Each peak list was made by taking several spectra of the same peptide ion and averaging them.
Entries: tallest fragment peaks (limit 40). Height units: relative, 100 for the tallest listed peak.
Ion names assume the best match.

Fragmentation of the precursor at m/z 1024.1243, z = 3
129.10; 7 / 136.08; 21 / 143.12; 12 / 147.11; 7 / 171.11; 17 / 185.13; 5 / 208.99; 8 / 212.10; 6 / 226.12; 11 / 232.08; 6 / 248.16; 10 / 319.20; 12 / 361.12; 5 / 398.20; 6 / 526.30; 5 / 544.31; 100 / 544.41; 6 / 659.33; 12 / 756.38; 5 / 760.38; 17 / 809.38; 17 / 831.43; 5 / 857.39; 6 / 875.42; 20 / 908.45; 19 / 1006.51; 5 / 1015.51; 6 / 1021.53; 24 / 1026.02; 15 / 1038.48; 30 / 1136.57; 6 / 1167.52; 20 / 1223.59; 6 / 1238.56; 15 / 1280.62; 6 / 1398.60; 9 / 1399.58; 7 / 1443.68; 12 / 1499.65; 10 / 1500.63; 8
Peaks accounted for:
y(1) 147.11
y(2) 248.16
y(3) 319.20
y(5) 544.31
y(6) 659.33
y(7) 760.38
y(8) 875.42
y(9) 1038.48
y(10) 1167.52
y(11) 1238.56
y(12) 1398.60
y(13) 1499.65
b(2) 171.11
b(8) 809.38
b(9) 908.45
b(10) 1021.53
b(11) 1136.57
b(12) 1223.59
b(13) 1280.62
b(14) 1443.68
y(1)-H2O 129.10
y(5)-H2O 526.30
y(8)-H2O 857.39
a(2) 143.12
int(AL) 185.13
int(PQ) 226.12
int(C(+57.02)A) 232.08
int(C(+57.02)AE) 361.12
int(PQAT) 398.20
Y immonium 136.08
y(12) 13C 1399.58
y(13) 13C 1500.63
First choice: VALDDTGHVIN(+0.98)SGYQTC(+57.02)AEYDTDPQATK
Match probability: 99%
PTMs: deamidation on N11 and carbamidomethylation on C17
Formula: C129H196N34O51S
Backbone bonds with an ion: 20 of 27
Stretches of unproven order: V1-A2, L3-H8, P24-Q25

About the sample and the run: Sampled organism(s): Escherichia coli. Fragmented using HCD.